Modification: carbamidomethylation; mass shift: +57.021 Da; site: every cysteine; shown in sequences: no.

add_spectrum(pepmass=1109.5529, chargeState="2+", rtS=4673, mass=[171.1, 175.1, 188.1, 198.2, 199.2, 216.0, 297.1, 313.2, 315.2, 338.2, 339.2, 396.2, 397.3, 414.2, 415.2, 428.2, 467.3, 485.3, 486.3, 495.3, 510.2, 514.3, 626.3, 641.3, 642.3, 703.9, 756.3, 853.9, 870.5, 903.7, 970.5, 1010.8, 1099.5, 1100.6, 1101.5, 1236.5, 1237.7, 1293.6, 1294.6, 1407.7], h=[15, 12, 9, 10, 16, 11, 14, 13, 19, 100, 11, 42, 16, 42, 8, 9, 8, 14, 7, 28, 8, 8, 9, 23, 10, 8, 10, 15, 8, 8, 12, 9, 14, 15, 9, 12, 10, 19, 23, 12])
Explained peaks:
| m/z | ion |
|---|---|
| 175.1 | y1+ |
| 338.2 | y2+ |
| 641.3 | y5+ |
| 756.3 | y6+ |
| 970.5 | y8+ |
| 1099.5 | y9+ |
| 1236.5 | y10+ |
| 1293.6 | y11+ |
| 703.9 | y12++ |
| 853.9 | y15++ |
| 1010.8 | y18++ |
| 199.2 | b2+ |
| 313.2 | b3+ |
| 414.2 | b4+ |
| 626.3 | b6+ |
| 396.2 | b4-H2O+ |
| 495.3 | b5-H2O+ |
| 171.1 | a2+ |
| 485.3 | a5+ |
| 1100.6 | parent-H2O++ |
| 397.3 | b4-H2O+ 13C |
| 415.2 | b4+ 13C |
| 642.3 | y5+ 13C |
| 1237.7 | y10+ 13C |
Best match: VVNTVLADLGHETLDTSDYR
Probability: 99%
Mods: none; Monoisotopic mass: 2217.0913 Da; Precursor mass error: -0.0 ppm; Matched intensity: 73%; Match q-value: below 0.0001; Organism: Mycolicibacterium smegmatis; Precursor neutral mass: 2217.091 Da; Stretches of unproven order: A7-D8, T13-L14, T16-D18

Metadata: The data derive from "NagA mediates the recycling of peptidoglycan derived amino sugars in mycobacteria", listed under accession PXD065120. This one is from Mycolicibacterium smegmatis. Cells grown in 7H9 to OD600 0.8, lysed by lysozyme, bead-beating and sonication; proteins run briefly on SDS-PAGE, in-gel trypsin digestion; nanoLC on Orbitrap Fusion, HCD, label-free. The sample: material: whole cells; medium: Middlebrook 7H9; time: mid-exponential phase (OD600 0.8); genotype: nagA deletion mutant. Protein digestion was performed with trypsin. Source instrument: Orbitrap Fusion. Fragment m/z values are accurate only to about 0.5.